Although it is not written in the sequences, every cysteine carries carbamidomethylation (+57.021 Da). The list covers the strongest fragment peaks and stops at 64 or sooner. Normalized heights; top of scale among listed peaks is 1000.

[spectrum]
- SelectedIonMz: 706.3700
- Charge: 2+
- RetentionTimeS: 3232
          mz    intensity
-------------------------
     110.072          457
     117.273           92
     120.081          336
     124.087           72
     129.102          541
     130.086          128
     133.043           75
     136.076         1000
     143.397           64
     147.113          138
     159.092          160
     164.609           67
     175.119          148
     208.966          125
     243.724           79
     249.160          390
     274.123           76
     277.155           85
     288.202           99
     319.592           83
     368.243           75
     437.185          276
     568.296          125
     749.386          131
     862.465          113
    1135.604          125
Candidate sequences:
#1 YLCILKDVMEK	99%
Elemental formula: C63H106N14O18S2 | Monoisotopic mass: 1410.7251 Da | Mass error: +0.2 ppm | Share of listed intensity explained: 61% | Cleavages seen: 5 of 10 | Source protein: Quinone oxidoreductase-like protein 1 (CRYZL1, O95825) | Position in protein: 300-310 | Taxon: Homo sapiens | Residues the ladder does not order: Y1-L2, K6-E10
Peak identities: {"imm Y": 136.076, "y1-H2O": 129.102, "a2": 249.160, "b3": 437.185, "y1": 147.113, "y6": 749.386, "y1-NH3": 130.086, "y9++": 568.296, "y7": 862.465, "b2": 277.155, "internal LC": 274.123, "imm C(cam)": 133.043}

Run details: The sample under study is from Homo sapiens. Experimental condition: run type: fraction series; material: kidney cortex biopsy, pooled; fraction: gel slice 15. Digestion: trypsin. Instrument for these spectra: Q Exactive HF.